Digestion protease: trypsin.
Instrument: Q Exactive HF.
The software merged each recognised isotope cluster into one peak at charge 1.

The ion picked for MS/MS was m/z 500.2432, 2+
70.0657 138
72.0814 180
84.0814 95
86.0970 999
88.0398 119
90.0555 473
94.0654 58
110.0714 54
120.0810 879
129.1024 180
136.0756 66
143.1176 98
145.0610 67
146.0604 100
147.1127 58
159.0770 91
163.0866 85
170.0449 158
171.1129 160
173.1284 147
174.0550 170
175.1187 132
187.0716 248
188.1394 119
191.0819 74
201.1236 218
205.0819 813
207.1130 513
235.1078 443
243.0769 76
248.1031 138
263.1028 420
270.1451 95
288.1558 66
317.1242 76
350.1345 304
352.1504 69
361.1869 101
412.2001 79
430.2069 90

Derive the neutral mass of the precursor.
(m/z − 1.00728) × 2 = 998.472 Da.

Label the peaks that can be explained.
[(90.0555, "y1+ +A"), (205.0819, "y2+ +D"), (352.1504, "y3+ +F"), (171.1129, "b2+ +LG"), (361.1869, "b3+ +W(kyn)"), (187.0716, "y2-H2O+"), (430.2069, "b4-H2O+"), (143.1176, "a2+"), (173.1284, "int SL-CO"), (201.1236, "int SL"), (207.1130, "int SF-CO"), (235.1078, "int SF"), (248.1031, "int GW(kyn)"), (263.1028, "int FD"), (270.1451, "int SLS-H2O"), (288.1558, "int SLS"), (350.1345, "int SFD"), (86.0970, "immonium L/I"), (88.0398, "immonium D"), (120.0810, "immonium F")]

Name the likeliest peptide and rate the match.
LGW(kyn)SLSFDA (prob. 90%)

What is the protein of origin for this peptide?
Non-selective voltage-gated ion channel 1 (POR1, P04840, Saccharomyces cerevisiae), residues 275 to 283.

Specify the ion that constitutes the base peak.
The annotation at m/z 86.0970 is immonium L/I, which stands for the immonium ion of leucine or isoleucine.

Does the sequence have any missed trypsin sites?
There are none.

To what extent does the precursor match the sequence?
Calculation gives m/z 500.2427, hence an error of +0.9 ppm.